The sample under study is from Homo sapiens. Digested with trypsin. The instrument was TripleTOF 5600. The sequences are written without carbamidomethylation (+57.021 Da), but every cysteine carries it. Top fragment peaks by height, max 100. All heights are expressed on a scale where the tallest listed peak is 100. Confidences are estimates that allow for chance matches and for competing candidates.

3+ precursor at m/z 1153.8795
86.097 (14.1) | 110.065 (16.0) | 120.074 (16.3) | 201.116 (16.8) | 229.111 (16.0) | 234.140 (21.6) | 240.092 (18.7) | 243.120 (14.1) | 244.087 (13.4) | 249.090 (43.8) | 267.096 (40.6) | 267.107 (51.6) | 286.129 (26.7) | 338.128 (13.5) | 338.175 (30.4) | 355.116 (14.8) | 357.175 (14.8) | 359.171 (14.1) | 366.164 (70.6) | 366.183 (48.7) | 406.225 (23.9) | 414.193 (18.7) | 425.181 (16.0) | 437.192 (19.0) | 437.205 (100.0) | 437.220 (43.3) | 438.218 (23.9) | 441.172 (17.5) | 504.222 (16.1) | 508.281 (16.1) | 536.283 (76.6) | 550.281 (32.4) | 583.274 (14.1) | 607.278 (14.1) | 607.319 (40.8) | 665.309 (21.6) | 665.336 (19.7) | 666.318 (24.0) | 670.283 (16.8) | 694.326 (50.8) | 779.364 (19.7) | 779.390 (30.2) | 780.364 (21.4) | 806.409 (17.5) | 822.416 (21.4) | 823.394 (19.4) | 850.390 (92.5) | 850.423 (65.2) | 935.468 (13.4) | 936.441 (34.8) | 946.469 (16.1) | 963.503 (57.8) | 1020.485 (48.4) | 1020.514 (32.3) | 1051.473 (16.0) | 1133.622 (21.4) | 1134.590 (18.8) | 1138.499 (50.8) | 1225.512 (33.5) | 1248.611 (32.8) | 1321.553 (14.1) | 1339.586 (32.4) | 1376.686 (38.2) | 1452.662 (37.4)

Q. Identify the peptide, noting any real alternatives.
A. (ac)-SHVAVENALGLDQQFAGLDLNSSDNQSGGSTASK (confidence 0.99)

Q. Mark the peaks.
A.
m/z 406.225: y4
m/z 550.281: y6
m/z 694.326: y8
m/z 936.441: y10
m/z 1051.473: y11
m/z 1138.499: y12
m/z 1225.512: y13
m/z 1339.586: y14
m/z 670.283: y14^2+
m/z 1452.662: y15
m/z 267.107: b2
m/z 366.183: b3
m/z 437.220: b4
m/z 536.283: b5
m/z 665.336: b6
m/z 779.364: b7
m/z 850.390: b8
m/z 963.503: b9
m/z 1020.514: b10
m/z 1248.611: b12
m/z 1376.686: b13
m/z 1321.553: y14-18
m/z 946.469: b9-17
m/z 822.416: a8
m/z 357.175: int. LDQ
m/z 86.097: imm. L/I

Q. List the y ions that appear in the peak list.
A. y4, y6, y8, y10, y11, y12, y13, y14 and y15.

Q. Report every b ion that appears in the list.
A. b2, b3, b4, b5, b6, b7, b8, b9, b10, b12 and b13.

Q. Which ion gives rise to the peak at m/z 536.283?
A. For m/z 536.283, the assignment is b5: the first 5 residues (SHVAV), charge 1+.

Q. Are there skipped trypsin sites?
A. None.